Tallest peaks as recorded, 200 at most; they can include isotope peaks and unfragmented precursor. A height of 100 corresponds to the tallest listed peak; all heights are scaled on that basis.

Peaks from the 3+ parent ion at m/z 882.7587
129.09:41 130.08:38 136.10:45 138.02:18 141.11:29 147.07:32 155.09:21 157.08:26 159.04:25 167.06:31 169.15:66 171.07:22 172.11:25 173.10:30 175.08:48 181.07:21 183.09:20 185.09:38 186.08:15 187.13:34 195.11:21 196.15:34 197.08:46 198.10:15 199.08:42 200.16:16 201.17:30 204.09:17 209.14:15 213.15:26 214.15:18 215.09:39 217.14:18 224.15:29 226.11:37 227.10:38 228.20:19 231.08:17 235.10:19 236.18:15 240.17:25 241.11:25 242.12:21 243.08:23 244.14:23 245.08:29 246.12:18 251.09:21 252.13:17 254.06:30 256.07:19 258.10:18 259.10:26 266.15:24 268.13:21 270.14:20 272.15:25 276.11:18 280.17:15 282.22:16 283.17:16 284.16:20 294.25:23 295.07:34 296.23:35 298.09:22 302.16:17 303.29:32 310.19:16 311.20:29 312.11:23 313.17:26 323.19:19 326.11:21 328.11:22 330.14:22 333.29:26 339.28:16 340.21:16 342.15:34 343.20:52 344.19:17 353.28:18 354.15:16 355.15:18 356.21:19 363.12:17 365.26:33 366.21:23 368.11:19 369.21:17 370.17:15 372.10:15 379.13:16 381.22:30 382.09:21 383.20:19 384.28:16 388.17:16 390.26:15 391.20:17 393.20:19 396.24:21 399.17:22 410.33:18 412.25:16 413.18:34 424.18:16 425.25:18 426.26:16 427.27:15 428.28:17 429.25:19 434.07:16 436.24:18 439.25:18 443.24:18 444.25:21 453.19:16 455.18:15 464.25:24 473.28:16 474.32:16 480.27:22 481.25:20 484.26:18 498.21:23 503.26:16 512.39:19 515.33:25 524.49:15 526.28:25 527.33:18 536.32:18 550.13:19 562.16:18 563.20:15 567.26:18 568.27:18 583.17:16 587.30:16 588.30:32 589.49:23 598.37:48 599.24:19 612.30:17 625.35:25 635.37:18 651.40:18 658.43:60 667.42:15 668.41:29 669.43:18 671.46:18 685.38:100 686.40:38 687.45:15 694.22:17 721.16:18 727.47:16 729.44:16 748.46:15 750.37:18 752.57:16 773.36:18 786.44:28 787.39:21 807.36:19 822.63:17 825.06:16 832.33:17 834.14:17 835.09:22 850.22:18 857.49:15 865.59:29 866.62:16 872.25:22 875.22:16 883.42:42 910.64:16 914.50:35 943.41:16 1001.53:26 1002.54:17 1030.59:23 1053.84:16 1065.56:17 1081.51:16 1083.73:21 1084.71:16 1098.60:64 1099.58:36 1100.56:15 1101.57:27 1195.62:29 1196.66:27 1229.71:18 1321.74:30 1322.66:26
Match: no confident match
Precursor neutral mass: 2645.254 Da

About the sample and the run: Sampled organism(s): Mus musculus. The data come from Orbitrap Fusion Lumos. Fragment tolerance: 0.5 m/z.